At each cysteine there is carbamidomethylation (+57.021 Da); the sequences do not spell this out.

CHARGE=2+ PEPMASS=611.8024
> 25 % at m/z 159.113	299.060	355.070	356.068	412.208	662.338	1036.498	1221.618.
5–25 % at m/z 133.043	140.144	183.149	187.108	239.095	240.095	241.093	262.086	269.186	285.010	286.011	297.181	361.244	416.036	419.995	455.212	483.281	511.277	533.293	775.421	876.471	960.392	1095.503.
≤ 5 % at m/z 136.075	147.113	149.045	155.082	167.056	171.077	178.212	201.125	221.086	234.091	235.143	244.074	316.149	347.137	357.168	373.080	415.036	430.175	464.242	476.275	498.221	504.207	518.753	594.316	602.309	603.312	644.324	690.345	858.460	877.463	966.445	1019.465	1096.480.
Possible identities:
#1 SVCTIEGN[+0.9840]TLK (confidence 99%)
Theoretical neutral mass: 1221.5911 Da; Precursor error: -0.7 ppm; Intensity explained: 26%; Taxon: Trichoplusia ni; Neutral mass: 1221.590 Da
Peak assignments: 147.113 (y1+); 361.244 (y3+); 476.275 (y4+); 533.293 (y5+); 662.338 (y6+); 775.421 (y7+); 876.471 (y8+); 1036.498 (y9+); 518.753 (y9++); 187.108 (b2+); 347.137 (b3+); 644.324 (y6-H2O+); 858.460 (y8-H2O+); 1019.465 (y9-NH3+); 430.175 (b4-H2O+); 159.113 (a2+); 133.043 (imm C(cam))

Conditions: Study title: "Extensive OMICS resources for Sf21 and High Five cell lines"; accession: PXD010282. Species in the dataset: Spodoptera frugiperda and Trichoplusia ni. Sample conditions: strain: High Five; material: cells; extract: tryptic peptides, high pH reversed-phase prefractionated; method: MaxQuant Andromeda peak list, HCD FTMS. Digestion of the proteins employed trypsin. Multiply charged fragments may be listed at their singly charged m/z, since the data were charge-deconvoluted.